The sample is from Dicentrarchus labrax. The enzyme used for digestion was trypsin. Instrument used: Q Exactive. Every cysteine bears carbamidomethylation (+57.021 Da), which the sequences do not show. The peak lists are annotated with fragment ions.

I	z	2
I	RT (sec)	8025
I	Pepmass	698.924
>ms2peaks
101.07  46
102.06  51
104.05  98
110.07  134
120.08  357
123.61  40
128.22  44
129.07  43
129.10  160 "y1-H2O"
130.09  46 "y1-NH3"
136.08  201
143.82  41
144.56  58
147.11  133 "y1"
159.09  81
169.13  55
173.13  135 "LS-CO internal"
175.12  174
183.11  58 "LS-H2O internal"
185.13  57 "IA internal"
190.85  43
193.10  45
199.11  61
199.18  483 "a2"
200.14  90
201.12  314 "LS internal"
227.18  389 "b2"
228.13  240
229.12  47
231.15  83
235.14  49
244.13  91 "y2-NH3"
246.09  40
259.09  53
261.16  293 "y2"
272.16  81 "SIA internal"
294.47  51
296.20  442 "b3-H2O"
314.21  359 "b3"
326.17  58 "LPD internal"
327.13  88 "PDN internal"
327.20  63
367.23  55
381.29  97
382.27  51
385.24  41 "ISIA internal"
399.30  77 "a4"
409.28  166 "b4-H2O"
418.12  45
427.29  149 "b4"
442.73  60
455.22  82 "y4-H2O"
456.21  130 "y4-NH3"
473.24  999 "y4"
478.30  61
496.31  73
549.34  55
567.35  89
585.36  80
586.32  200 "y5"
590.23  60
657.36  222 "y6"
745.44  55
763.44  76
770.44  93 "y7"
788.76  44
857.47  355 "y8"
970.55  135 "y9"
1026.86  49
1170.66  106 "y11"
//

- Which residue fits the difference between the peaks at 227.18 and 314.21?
  The gap amounts to 87.03; the matching residue is serine (S) at residue mass 87.03.

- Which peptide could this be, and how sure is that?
  LLSLISIALPDNK
Match confidence: confident
Could also be: nothing close

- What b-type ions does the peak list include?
  b2, b3 and b4.

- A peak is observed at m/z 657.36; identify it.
  m/z 657.36: y6, the last 6 residues (ALPDNK), charge 1+.